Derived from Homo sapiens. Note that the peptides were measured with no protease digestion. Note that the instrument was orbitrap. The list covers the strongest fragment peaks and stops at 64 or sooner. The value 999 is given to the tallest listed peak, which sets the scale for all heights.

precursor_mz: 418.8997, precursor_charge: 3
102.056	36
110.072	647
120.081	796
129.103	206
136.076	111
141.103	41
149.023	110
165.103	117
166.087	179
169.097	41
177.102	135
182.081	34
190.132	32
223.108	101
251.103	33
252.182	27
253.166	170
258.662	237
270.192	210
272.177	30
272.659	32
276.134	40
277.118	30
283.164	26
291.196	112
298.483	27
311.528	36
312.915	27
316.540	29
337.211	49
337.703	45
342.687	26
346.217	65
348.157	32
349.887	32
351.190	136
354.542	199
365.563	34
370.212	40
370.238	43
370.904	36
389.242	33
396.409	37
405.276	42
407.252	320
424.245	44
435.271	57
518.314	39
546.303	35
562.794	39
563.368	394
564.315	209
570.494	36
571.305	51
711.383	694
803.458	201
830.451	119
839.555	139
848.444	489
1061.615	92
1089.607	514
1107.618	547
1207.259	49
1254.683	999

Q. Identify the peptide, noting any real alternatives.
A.
  LRHHFRIEF, 99%

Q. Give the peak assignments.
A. 102.056 [Imm-E], 110.072 [Imm-H], 120.081 [Imm-F], 166.087 [y1], 252.182 [b2-18], 253.166 [b2-17], 270.192 [b2], 272.659 [b4^2], 277.118 [y2-18], 389.242 [b3-18], 407.252 [b3], 424.245 [b6^2], 546.303 [y4-18], 562.794 [y8-17^2], 564.315 [y4], 571.305 [y8^2], 711.383 [y5], 830.451 [b6-17], 848.444 [y6], 1061.615 [a8], 1089.607 [b8], 1254.683 [precursor]

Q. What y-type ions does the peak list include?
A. y1, y4, y5, y6 and y8.